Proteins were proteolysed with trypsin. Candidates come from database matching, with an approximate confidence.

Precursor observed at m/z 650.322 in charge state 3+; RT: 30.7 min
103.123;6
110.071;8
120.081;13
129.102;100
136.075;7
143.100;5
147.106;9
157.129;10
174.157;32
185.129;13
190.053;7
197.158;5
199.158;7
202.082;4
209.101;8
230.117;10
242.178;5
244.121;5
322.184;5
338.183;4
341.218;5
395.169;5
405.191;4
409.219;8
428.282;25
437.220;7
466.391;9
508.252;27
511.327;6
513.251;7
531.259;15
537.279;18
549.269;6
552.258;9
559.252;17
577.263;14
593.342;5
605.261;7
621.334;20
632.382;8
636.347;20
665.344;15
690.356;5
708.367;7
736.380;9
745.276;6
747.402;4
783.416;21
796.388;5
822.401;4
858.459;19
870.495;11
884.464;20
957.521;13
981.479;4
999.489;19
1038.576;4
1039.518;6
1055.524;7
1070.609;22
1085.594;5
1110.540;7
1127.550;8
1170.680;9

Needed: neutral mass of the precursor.
Result 1947.944 Da; calc: (m/z − 1.00728) × 3.

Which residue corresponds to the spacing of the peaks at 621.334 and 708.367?
The peaks are 87.033 apart, matching serine (S) with residue mass 87.032.

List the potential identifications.
HAIDAISNQDTFVQAYR
How sure: 99%

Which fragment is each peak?
110.071 → imm H
120.081 → imm F
136.075 → imm Y
209.101 → b2
322.184 → b3
338.183 → y2
409.219 → y3
508.252 → b5
537.279 → y4
593.342 → a6
621.334 → b6
636.347 → y5
690.356 → b7-H2O
708.367 → b7
783.416 → y6
884.464 → y7
981.479 → y8-H2O
999.489 → y8
1127.550 → y9

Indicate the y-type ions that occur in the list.
y2, y3, y4, y5, y6, y7, y8 and y9.